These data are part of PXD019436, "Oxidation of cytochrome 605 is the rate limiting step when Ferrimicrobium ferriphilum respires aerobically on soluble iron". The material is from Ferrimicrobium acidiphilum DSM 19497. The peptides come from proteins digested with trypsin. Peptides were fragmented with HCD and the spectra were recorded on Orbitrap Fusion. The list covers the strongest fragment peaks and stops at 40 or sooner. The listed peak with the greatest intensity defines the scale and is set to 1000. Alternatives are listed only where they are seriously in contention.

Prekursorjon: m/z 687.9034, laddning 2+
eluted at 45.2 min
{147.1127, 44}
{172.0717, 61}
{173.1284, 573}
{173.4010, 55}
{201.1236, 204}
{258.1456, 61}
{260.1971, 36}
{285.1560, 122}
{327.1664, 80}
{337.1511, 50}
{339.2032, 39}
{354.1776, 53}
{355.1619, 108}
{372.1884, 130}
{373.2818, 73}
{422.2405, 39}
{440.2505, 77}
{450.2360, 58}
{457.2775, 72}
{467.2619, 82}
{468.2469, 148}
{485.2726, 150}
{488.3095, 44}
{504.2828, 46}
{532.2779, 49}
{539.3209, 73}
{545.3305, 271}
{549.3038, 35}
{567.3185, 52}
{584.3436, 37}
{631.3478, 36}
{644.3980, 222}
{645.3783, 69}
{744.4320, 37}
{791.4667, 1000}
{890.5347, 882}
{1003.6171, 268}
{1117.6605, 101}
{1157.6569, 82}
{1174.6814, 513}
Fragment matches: 147.1127 y1+; 172.0717 GN internal; 173.1284 a2+; 201.1236 b2+; 258.1456 b3+; 260.1971 y2+; 285.1560 LGN internal; 354.1776 b4-H2O+; 355.1619 b4-NH3+; 372.1884 b4+; 373.2818 y3+; 457.2775 a5+; 467.2619 b5-H2O+; 468.2469 b5-NH3+; 485.2726 b5+; 488.3095 y4+; 545.3305 y5+; 567.3185 b6-NH3+; 584.3436 b6+; 644.3980 y6+; 791.4667 y7+; 890.5347 y8+; 1003.6171 y9+; 1117.6605 y10+; 1157.6569 y11-NH3+; 1174.6814 y11+
Match: SLGNLVFVGDLLK
Match confidence: 99%
Calculated monoisotopic mass: 1373.7919 Da | Explained intensity: 88% | Bond coverage: 11 of 12 | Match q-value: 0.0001 | Protein match: L-cysteine:1D-myo-inositol 2-amino-2-deoxy-alpha-D-glucopyranoside ligase (mshC, A0A0D8FY50) | Protein positions: 270-282 | Protein's organism: Ferrimicrobium acidiphilum